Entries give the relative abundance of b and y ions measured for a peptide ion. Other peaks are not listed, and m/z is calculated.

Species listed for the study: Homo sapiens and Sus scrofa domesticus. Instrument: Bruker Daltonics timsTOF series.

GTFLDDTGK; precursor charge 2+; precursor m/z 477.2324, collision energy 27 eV
204.134 / 6 [y2] | 305.182 / 20 [y3] | 306.145 / 4 [b3] | 419.229 / 4 [b4] | 420.209 / 18 [y4] |
535.236 / 75 [y5] | 648.320 / 100 [y6] | 649.283 / 4 [b6] | 795.388 / 51 [y7]

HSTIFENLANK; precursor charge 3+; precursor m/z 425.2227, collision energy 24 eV
225.098 / 35 [b2] | 261.156 / 42 [y2] | 326.146 / 66 [b3] | 332.193 / 41 [y3] | 439.230 / 100 [b4] |
445.277 / 14 [y4] | 525.285 / 32 [y9(2+)] | 559.320 / 65 [y5] | 564.278 / 33 [b10(2+)] | 586.298 / 55 [b5] |
688.362 / 24 [y6] | 715.341 / 33 [b6] | 829.384 / 25 [b7]

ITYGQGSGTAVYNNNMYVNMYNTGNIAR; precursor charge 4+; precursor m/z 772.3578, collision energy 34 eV
359.240 / 20 [y3] | 454.733 / 100 [y8(2+)] | 530.305 / 39 [y5] | 631.352 / 41 [y6] | 745.395 / 30 [y7] |
908.458 / 32 [y8] | 1035.510 / 39 [b11] | 1039.499 / 41 [y9] | 1153.542 / 24 [y10]

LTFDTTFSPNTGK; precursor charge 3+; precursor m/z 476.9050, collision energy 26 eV
258.642 / 100 [y5(2+)] | 305.182 / 75 [y3] | 477.234 / 69 [b4] | 516.278 / 47 [y5] | 603.310 / 49 [y6] |
750.378 / 43 [y7]

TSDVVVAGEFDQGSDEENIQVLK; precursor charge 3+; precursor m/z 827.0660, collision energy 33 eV
260.197 / 57 [y2] | 304.114 / 34 [b3] | 359.265 / 28 [y3] | 403.182 / 45 [b4] | 487.324 / 100 [y4] |
502.251 / 62 [b5] | 544.285 / 29 [y9(2+)] | 587.801 / 54 [y10(2+)] | 600.408 / 40 [y5] | 601.319 / 62 [b6] |
672.356 / 63 [b7] | 680.341 / 50 [y12(2+)] | 714.451 / 37 [y6] | 729.378 / 50 [b8] | 737.855 / 32 [y13(2+)] |
811.389 / 95 [y14(2+)] | 843.493 / 68 [y7] | 858.420 / 50 [b9] | 875.910 / 57 [y15(2+)] | 904.421 / 68 [y16(2+)] |
939.939 / 32 [y17(2+)] | 972.536 / 37 [y8] | 989.474 / 75 [y18(2+)] | 1005.489 / 8 [b10] | 1039.008 / 45 [y19(2+)] |
1087.563 / 37 [y9] | 1088.542 / 17 [y20(2+)] | 1120.516 / 38 [b11] | 1174.595 / 47 [y10] | 1189.572 / 50 [y22(2+)] |
1231.616 / 16 [y11] | 1248.574 / 54 [b12]

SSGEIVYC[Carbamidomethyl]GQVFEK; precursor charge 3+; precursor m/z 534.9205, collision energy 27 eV
361.135 / 84 [b4] | 474.219 / 65 [b5] | 515.737 / 100 [y8(2+)] | 522.292 / 58 [y4] | 573.288 / 17 [b6] |
650.351 / 38 [y5] | 707.372 / 44 [y6] | 736.351 / 55 [b7] | 867.403 / 60 [y7] | 1030.466 / 50 [y8] |
1129.535 / 96 [y9]

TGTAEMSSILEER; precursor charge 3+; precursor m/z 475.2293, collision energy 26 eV
304.162 / 79 [y2] | 433.204 / 36 [y3] | 460.204 / 62 [b5] | 546.288 / 68 [y4] | 591.244 / 65 [b6] |
659.372 / 98 [y5] | 746.404 / 38 [y6] | 765.308 / 100 [b8] | 833.436 / 27 [y7]

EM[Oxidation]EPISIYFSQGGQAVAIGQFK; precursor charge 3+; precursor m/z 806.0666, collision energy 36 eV
406.128 / 63 [b3] | 422.240 / 80 [y3] | 479.261 / 83 [y4] | 592.345 / 61 [y5] | 645.844 / 100 [y13(2+)] |
663.382 / 79 [y6] | 703.297 / 64 [b6] | 762.451 / 33 [y7] | 800.910 / 51 [y15(2+)] | 816.381 / 52 [b7] |
833.488 / 41 [y8] | 961.547 / 51 [y9] | 979.444 / 31 [b8] | 1018.568 / 21 [y10] | 1075.589 / 59 [y11] |
1203.648 / 39 [y12] | 1213.545 / 26 [b10]

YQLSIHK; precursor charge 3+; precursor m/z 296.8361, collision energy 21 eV
242.648 / 51 [y4(2+)] | 284.172 / 92 [y2] | 292.129 / 35 [b2] | 299.190 / 37 [y5(2+)] | 397.256 / 67 [y3] |
484.288 / 100 [y4] | 597.372 / 27 [y5]

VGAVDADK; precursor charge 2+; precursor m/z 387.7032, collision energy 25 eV
333.177 / 71 [y3] | 448.204 / 88 [y4] | 547.272 / 56 [y5] | 618.309 / 44 [y6] | 675.331 / 100 [y7]

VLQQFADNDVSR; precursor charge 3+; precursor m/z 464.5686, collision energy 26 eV
213.160 / 100 [b2] | 262.151 / 55 [y2] | 341.218 / 55 [b3] | 361.219 / 13 [y3] | 469.277 / 73 [b4] |
590.273 / 40 [y10(2+)] | 590.289 / 55 [y5] | 616.345 / 56 [b5] | 705.316 / 83 [y6] | 923.422 / 63 [y8]

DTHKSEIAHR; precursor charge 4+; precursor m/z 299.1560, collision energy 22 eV
312.178 / 67 [y2] | 313.174 / 11 [y5(2+)] | 354.141 / 6 [b3] | 356.690 / 23 [y6(2+)] | 383.215 / 100 [y3] |
482.236 / 26 [b4] | 489.267 / 15 [y8(2+)] | 496.299 / 54 [y4] | 569.268 / 9 [b5] | 625.342 / 16 [y5] |
698.310 / 9 [b6] | 712.374 / 39 [y6] | 840.469 / 17 [y7]